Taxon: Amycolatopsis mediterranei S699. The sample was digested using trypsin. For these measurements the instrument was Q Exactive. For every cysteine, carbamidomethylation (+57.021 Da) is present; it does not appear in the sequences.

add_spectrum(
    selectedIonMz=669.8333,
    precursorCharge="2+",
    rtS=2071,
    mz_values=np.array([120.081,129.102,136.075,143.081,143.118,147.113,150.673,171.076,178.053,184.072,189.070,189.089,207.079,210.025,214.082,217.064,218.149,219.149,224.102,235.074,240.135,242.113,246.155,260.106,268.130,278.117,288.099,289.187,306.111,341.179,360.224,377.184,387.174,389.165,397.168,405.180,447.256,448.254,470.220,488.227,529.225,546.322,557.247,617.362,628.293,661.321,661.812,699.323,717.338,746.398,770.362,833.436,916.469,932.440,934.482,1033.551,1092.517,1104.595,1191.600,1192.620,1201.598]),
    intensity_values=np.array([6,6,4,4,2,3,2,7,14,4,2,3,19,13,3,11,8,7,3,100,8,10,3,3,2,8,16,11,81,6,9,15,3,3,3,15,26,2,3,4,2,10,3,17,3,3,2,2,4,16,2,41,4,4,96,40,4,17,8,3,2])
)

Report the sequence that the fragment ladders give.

The precursor sits at m/z 669.8333 with charge 2+, so the neutral mass is 1337.652 Da.

y-ion series, C-terminus onward, starting at 19.018 (water plus a proton):
y1 147.113: +128.095 = K
y2 218.149: +71.036 = A
y3 289.187: +71.038 = A
y4 360.224: +71.037 = A
y5 447.256: +87.032 = S
y6 546.322: +99.066 = V
y7 617.362: +71.040 = A
y8 746.398: +129.036 = E
y9 833.436: +87.038 = S
y10 934.482: +101.046 = T
y11 1033.551: +99.069 = V
y12 1104.595: +71.044 = A
From the last y ion up to MH+: 234.06 = perhaps M(+15.99) + S (order unknown)

Here is the b series, read from the N-terminus and starting from a proton (1.007):
b2 235.074: +234.067 = perhaps M(+15.99) + S (order unknown)
b3 306.111: +71.037 = A
b4 405.180: +99.069 = V

Putting the steps together: <gap 234.067>AVTSEAVSAAAK. This is not a full sequence.

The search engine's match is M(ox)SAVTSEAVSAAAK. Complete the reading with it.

234.067 Da is M(ox)S, whose residues add up to 234.067.
Whole peptide: calculated 1337.650 Da, measured 1337.652.

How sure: 99%
Marked peaks: 235.07 is b(2); 934.48 is y(10); 306.11 is b(3); 833.44 is y(9); 1033.55 is y(11); 447.26 is y(5); 207.08 is a(2); 1104.60 is y(12); 617.36 is y(7); 288.10 is b(3)-18; 746.40 is y(8); 405.18 is b(4); 377.18 is a(4); 289.19 is y(3); 217.06 is b(2)-18; 546.32 is y(6); 242.11 is b(3)-64; 360.22 is y(4); 278.12 is a(3); 218.15 is y(2); 171.08 is b(2)-64; 341.18 is b(4)-64; 129.10 is y(1)-18; 143.08 is internal AA; 916.47 is y(10)-18; 389.17 is internal TSEA; 147.11 is y(1); 661.32 is prec-17^2